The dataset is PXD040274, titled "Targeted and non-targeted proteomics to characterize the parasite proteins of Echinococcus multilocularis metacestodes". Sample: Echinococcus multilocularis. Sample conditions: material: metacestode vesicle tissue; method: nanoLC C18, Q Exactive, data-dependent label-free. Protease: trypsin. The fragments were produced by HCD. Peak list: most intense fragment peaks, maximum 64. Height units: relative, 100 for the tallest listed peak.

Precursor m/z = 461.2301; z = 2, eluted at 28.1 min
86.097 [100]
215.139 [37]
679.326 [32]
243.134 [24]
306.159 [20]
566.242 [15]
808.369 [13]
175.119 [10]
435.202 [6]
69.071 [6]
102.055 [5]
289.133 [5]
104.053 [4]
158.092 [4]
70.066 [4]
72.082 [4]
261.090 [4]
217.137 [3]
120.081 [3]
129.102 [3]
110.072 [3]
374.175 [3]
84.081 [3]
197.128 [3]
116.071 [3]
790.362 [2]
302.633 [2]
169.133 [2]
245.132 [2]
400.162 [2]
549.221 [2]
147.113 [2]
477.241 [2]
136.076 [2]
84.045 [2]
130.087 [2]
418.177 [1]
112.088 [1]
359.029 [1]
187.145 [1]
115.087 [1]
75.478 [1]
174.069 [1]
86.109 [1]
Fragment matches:
* 175.119 = y1 +R
* 306.159 = y2 +M
* 435.202 = y3 +E
* 566.242 = y4 +M
* 679.326 = y5 +I
* 808.369 = y6 +E
* 243.134 = b2 +IE
* 158.092 = y1-NH3
* 289.133 = y2-NH3
* 418.177 = y3-NH3
* 549.221 = y4-NH3
* 790.362 = y6-H2O
* 215.139 = a2
* 217.137 = int. IM-CO
* 245.132 = int. IM
* 261.090 = int. ME
* 374.175 = int. EIM
* 84.045 = immonium E-H2O
* 86.097 = immonium L/I
* 102.055 = immonium E
* 104.053 = immonium M
* 112.088 = immonium R-NH3
Interpretation: IEIMEMR (confidence 99%)
PTMs: none; Elemental formula: C38H68N10O12S2; Precursor error: -0.3 ppm; Matched intensity: 85%; Backbone bonds with an ion: 6 of 6; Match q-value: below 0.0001; Taxon: Echinococcus multilocularis; Order not fixed by the main ion series: none